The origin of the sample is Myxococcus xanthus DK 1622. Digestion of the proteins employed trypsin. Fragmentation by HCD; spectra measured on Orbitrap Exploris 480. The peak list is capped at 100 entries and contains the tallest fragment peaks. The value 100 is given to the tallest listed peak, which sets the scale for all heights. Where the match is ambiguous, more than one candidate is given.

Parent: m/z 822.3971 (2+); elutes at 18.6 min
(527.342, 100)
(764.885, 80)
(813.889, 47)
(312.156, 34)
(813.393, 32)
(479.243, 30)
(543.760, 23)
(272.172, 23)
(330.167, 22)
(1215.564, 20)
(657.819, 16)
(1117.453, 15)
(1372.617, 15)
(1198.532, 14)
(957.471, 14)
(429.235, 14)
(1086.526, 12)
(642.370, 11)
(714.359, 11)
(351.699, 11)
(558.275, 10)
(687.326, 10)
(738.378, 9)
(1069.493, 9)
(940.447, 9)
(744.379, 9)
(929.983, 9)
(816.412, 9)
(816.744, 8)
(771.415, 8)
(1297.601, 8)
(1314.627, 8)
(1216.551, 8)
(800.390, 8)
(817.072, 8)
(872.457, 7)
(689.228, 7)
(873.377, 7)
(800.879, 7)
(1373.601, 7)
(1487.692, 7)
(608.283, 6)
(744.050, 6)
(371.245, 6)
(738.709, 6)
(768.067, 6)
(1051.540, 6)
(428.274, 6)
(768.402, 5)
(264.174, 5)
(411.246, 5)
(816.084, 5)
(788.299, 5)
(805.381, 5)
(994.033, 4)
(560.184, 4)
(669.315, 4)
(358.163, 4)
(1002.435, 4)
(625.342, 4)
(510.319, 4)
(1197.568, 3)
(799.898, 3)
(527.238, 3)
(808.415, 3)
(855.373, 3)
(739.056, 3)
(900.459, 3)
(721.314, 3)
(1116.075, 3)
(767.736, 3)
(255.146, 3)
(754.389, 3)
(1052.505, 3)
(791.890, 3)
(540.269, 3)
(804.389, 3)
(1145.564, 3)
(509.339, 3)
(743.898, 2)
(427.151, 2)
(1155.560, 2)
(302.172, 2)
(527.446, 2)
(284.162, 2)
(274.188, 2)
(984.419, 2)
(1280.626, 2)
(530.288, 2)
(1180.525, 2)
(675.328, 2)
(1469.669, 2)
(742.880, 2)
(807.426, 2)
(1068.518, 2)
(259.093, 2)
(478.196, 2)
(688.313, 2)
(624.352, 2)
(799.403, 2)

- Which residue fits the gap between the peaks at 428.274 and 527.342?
  The residue mass of valine (V) is 99.068, which matches the gap of 99.068.

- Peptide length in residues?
  14 amino acid residues.

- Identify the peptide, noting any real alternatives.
  DTIVEEGEEDVRPR
Match confidence: 99%
Alternatives: none close

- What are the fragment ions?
  255.146 -> y2-NH3, 259.093 -> int EE, 272.172 -> y2, 302.172 -> a3, 312.156 -> b3-H2O, 330.167 -> b3, 358.163 -> int VEE, 411.246 -> y3-NH3, 428.274 -> y3, 429.235 -> b4, 479.243 -> y8++, 510.319 -> y4-NH3, 527.342 -> y4, 540.269 -> b5-H2O, 543.760 -> y9++, 558.275 -> b5, 608.283 -> y10++, 624.352 -> y5-H2O, 625.342 -> y5-NH3, 642.370 -> y5, 657.819 -> y11++, 669.315 -> b6-H2O, 687.326 -> b6, 714.359 -> y12++, 754.389 -> y6-NH3, 764.885 -> y13++, 771.415 -> y6, 813.393 -> prec-H2O++, 813.889 -> prec-NH3++, 855.373 -> b8-H2O, 873.377 -> b8, 900.459 -> y7, 940.447 -> y8-NH3, 957.471 -> y8, 984.419 -> b9-H2O, 1002.435 -> b9, 1068.518 -> y9-H2O, 1069.493 -> y9-NH3, 1086.526 -> y9, 1117.453 -> b10, 1197.568 -> y10-H2O, 1215.564 -> y10, 1297.601 -> y11-NH3, 1314.627 -> y11, 1372.617 -> b12, 1469.669 -> b13